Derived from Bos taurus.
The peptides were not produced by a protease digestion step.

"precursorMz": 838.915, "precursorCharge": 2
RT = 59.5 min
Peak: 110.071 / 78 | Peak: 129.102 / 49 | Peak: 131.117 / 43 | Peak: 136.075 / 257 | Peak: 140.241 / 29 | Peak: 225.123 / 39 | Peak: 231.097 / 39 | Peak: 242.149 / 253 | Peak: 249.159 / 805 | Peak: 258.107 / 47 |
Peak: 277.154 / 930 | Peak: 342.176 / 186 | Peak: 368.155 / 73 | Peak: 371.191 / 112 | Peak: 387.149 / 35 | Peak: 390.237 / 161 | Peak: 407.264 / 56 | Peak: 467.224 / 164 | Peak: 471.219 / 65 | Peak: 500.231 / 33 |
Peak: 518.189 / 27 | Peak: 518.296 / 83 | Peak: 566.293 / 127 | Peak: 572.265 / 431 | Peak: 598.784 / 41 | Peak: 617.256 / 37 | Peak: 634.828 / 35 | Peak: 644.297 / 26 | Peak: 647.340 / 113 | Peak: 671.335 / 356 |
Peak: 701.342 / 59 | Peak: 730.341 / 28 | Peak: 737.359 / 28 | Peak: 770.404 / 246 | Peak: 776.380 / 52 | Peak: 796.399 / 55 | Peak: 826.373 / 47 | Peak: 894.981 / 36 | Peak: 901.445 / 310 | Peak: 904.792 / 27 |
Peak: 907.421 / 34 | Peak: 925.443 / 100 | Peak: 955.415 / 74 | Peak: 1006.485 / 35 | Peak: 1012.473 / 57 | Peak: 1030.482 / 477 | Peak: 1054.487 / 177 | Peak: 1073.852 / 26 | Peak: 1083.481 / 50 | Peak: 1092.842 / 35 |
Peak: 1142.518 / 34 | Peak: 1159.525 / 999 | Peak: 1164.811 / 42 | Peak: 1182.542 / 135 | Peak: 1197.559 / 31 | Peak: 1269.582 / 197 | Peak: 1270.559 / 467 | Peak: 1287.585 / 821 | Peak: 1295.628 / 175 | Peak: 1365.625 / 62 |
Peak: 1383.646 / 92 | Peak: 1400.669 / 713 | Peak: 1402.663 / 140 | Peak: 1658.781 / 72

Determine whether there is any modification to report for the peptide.
Nope.

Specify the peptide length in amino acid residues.
Length: 14 residues.

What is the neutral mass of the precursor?
The calculation (m/z − 1.00728) × 2 returns 1675.815 Da.

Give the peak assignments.
1159.525 y_10, 277.154 b_2, 1287.585 y_11, 249.159 a_2, 1400.669 y_12, 1030.482 y_9, 1270.559 y_11-NH3, 572.265 y_5, 671.335 y_6, 901.445 y_8, 136.075 imm(Y), 242.149 internal IQ, 770.404 y_7, 1269.582 y_11-H2O, 342.176 y_3, 467.224 internal VTEH, 390.237 b_3, 647.340 b_5, 371.191 internal IQE, 1383.646 y_12-NH3, 518.296 b_4, 110.071 imm(H), 368.155 internal TEH, 471.219 y_4, 1012.473 y_9-H2O, 776.380 b_6, 258.107 internal QE, 231.097 internal TE, 387.149 internal QEE, 1006.485 b_8, 907.421 b_7, 500.231 internal IQEE, 518.189 internal QEEM, 644.297 y_11++

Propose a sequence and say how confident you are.
YIIQEEMVVTEHVS (0.99)